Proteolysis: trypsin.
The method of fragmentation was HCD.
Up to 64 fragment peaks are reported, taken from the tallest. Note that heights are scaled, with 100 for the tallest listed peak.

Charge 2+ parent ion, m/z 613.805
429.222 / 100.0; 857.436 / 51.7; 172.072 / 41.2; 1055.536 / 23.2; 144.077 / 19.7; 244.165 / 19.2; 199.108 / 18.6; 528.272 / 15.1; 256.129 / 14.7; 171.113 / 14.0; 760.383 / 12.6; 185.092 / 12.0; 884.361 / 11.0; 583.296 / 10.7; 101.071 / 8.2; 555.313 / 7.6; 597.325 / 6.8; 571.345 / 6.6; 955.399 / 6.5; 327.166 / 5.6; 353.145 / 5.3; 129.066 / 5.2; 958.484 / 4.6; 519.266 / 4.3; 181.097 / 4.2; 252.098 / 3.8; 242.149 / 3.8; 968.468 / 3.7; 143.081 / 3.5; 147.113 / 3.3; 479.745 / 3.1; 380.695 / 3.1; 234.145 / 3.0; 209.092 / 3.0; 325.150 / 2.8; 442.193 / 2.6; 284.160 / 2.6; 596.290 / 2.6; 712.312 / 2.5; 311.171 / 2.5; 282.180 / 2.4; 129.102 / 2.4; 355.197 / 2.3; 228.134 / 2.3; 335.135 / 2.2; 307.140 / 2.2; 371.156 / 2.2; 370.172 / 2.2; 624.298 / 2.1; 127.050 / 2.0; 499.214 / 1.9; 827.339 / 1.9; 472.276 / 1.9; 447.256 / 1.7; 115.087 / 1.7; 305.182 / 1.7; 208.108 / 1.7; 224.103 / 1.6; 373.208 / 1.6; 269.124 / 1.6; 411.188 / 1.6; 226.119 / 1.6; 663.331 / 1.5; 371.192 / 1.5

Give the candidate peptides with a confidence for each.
{"(+43.01)-QPTPPSEAAASK": 0.99}

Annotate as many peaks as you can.
* 101.07 = immonium Q
* 115.09 = int(AA-CO)
* 129.10 = y1-H2O
* 143.08 = int(AA)
* 144.08 = a1
* 147.11 = y1
* 171.11 = int(PT-CO)
* 172.07 = b1
* 181.10 = int(PT-H2O)
* 185.09 = int(PS)
* 199.11 = int(PT)
* 234.15 = y2
* 252.10 = b2-NH3
* 269.12 = b2
* 305.18 = y3
* 353.15 = b3-NH3
* 370.17 = b3
* 380.70 = y8++
* 411.19 = int(PPSE)
* 429.22 = y9++
* 447.26 = y5
* 479.75 = y10++
* 519.27 = y11-H2O++
* 528.27 = y11++
* 663.33 = y7
* 760.38 = y8
* 857.44 = y9
* 958.48 = y10
* 1055.54 = y11

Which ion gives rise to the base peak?
The ion y9++ gives the peak at m/z 429.222; it corresponds to the last 9 residues (PPSEAAASK), charge 2+.

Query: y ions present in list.
y1, y2, y3, y5, y7, y8, y9, y10 and y11.

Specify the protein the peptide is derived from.
Kinectin (KTN1, Q86UP2), residues 151 to 162.

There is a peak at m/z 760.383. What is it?
The peak at m/z 760.383 is assigned to y8, which represents the last 8 residues (PSEAAASK), charge 1+.